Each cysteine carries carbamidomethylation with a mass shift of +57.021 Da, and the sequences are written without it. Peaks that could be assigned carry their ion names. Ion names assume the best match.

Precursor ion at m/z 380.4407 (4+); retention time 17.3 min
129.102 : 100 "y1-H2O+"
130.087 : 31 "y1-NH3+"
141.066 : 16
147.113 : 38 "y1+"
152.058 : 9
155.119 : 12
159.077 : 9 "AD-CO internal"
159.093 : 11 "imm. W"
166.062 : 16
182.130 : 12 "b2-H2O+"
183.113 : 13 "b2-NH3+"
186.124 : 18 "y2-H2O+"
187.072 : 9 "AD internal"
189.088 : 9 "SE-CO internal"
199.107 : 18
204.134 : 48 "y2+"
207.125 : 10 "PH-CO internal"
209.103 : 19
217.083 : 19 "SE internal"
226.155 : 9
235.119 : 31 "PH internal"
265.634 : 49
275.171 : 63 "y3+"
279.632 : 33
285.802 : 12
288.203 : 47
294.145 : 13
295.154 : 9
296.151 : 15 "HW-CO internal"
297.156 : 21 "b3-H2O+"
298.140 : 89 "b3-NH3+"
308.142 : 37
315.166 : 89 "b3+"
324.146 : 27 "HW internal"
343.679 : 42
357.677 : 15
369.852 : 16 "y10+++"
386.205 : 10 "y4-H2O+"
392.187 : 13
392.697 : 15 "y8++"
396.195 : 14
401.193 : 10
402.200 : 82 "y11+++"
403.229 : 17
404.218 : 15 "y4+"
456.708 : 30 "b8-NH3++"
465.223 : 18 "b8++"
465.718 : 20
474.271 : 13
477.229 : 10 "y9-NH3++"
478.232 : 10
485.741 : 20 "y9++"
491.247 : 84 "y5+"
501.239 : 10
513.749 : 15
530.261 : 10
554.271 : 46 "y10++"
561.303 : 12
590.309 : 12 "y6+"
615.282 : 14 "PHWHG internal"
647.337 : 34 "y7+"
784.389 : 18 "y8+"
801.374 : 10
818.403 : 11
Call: KADPHWHGVSEAGK (prob. 99%)
Modified residues: none
Calculated mass: 1517.7375 Da
Bond coverage: 11 of 13
Organism: Aspergillus oryzae
Observed mass: 1517.734 Da
Order taken from the database: K1-D3

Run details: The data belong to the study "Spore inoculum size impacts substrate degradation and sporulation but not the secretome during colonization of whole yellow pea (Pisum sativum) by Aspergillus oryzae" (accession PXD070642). Organisms in this study: Lathyrus oleraceus and Aspergillus oryzae RIB40. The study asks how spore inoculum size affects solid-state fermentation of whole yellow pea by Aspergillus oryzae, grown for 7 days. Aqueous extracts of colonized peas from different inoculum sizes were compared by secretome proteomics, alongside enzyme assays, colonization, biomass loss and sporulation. Aqueous extracts of colonized peas; SDC lysis, TCEP/CAA reduction-alkylation, Lys-C/trypsin digestion, C18 cleanup; nanoLC C18 85 min gradient, Orbitrap Exploris 480 DDA HCD, technical triplicates. Digestion protease: trypsin. Tandem mass spectra were obtained on Orbitrap Exploris 480.